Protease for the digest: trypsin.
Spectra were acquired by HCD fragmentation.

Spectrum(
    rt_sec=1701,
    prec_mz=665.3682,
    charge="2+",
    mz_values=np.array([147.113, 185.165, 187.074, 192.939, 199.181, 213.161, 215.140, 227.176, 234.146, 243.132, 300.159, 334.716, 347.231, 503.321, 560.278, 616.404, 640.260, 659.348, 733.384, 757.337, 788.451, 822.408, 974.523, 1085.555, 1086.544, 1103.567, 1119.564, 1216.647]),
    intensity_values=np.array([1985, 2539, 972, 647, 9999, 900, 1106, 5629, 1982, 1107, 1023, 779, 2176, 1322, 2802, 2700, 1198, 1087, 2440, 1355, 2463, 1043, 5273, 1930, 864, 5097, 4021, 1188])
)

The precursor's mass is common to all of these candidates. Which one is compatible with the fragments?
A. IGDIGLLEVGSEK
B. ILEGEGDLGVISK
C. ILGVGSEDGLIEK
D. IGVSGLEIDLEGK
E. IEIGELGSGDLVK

Answer: B
How many b and y ions does each candidate match? 2 for A, 10 for B, 4 for C, 2 for D and 5 for E.

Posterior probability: 99%
Annotation:
y1 147.11
y2 234.15
y3 347.23
y5 503.32
y6 616.40
y8 788.45
y10 974.52
y11 1103.57
y12 1216.65
b2 227.18
y11-H2O 1085.56
y11-NH3 1086.54
a2 199.18
int(VI-CO) 185.17
int(EG) 187.07
int(VI) 213.16
int(LEG) 300.16